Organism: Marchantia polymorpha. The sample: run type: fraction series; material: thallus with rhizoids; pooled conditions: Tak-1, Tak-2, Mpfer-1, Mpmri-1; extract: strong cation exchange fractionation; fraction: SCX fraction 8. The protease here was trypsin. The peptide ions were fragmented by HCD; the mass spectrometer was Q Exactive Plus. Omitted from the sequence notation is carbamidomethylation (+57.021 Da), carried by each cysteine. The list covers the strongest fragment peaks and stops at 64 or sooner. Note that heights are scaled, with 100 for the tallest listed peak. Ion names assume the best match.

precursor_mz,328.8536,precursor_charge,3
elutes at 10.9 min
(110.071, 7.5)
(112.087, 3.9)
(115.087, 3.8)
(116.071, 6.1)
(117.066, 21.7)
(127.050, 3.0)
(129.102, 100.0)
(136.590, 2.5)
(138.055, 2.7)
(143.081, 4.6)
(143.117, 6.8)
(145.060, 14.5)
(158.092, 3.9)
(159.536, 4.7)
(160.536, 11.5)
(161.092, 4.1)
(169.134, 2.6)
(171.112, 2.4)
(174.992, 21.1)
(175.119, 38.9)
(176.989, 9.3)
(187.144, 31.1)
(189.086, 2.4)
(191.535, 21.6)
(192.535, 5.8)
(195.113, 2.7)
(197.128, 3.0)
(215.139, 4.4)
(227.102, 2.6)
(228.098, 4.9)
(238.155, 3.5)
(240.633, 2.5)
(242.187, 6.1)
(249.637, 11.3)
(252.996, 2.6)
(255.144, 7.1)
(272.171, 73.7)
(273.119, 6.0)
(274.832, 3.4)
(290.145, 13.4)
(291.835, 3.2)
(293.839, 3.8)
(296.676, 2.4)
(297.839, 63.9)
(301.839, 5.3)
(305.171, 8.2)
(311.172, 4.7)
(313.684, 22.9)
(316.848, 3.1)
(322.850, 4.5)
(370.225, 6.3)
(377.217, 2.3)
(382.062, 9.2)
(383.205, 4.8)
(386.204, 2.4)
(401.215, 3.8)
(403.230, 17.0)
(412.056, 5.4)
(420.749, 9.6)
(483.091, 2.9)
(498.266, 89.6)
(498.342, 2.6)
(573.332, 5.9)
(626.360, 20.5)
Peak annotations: {"175.119": "y1", "272.171": "y2", "136.590": "y2^2", "401.215": "y3", "498.266": "y4", "249.637": "y4^2", "626.360": "y5", "313.684": "y5^2", "370.225": "y6^2", "420.749": "y7^2", "145.060": "b2", "158.092": "y1-17", "255.144": "y2-17", "383.205": "y3-18", "240.633": "y4-18^2", "305.171": "y5-17^2", "127.050": "b2-18", "228.098": "b3-18", "117.066": "a2", "322.850": "precursor-18^3", "161.092": "int ST-28", "187.144": "int TI-28", "189.086": "int ST", "197.128": "int TI-18", "215.139": "int TI", "227.102": "int PE", "242.187": "int IK", "112.087": "immonium R-17"}
Sequence: GSTIKPEPR
Probability correct: 99%
Elemental formula: C42H73N13O14; Precursor mass error: -1.0 ppm; Source protein: Glutamate decarboxylase (Mp_5g24130, A0AAF6BLQ4); Residues: 244-252; Measured neutral mass: 983.539 Da; Order taken from the database: G1-S2